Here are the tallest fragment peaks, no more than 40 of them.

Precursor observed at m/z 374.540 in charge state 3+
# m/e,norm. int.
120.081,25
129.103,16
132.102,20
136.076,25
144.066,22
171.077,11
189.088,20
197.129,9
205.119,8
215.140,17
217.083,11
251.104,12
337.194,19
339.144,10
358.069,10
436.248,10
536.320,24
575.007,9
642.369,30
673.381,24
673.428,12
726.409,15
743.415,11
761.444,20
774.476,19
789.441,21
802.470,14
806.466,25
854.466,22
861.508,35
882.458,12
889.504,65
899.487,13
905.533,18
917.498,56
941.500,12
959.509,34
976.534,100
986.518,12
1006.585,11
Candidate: DTIRRFQSV (98%)
Share of listed intensity explained: 36%; Source protein: Clathrin heavy chain 1 (CLTC, Q00610); Protein positions: 396-404
Assignments:
- F immonium, 120.08
- a2, 189.09
- y2, 205.12
- b2, 217.08
- b5, 642.37
- a6, 761.44
- b6, 789.44
- a7, 889.50
- b7-18, 899.49
- y7, 905.53
- b7, 917.50
- b8-18, 986.52
- y8, 1006.59

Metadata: Derived from Homo sapiens. Sample conditions: material: lung tumor tissue; clinical group: non-small cell lung carcinoma; extract: MHC class I immunoprecipitation (W6/32), eluted peptides. Data were acquired on peptides that had not been treated with a protease. The mass spectrometer was orbitrap.